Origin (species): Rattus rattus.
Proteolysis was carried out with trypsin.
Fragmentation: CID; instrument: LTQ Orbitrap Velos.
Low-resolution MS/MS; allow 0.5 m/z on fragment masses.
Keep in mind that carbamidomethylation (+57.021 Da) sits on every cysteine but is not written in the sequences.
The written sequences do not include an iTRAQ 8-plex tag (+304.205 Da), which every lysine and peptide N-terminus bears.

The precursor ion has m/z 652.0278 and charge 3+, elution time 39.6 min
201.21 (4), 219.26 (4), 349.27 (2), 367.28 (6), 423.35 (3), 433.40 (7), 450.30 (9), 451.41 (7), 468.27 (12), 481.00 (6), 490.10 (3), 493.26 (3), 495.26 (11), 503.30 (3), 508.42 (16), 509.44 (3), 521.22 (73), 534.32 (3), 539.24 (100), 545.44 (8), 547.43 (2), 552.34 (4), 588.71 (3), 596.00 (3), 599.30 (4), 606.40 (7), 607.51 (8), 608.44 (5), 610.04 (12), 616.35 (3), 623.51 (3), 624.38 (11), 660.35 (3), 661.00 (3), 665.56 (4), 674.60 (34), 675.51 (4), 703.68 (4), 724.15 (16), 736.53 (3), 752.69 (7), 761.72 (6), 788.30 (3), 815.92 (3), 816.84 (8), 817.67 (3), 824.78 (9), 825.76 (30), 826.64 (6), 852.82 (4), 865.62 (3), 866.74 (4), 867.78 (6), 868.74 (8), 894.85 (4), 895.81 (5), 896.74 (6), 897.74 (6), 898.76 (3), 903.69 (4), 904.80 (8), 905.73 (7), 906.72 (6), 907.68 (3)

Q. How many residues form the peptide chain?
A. Residue count: 11.

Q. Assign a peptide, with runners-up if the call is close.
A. QLREEEEEVGK (99%)

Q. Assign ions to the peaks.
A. y2 = 508.42, y3 = 607.51, y4 = 736.53, y5 = 865.62, b6++ = 545.44, b7++ = 610.04, b9++ = 724.15, b8++ or a3 = 674.60, y2 isotope = 509.44

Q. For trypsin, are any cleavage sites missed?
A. 1, on the C-terminal side of R3.

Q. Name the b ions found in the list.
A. b6, b7 and b9.

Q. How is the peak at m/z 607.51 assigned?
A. m/z: 607.51 | Ion: y3 | Description: the last 3 residues (VGK), charge 1+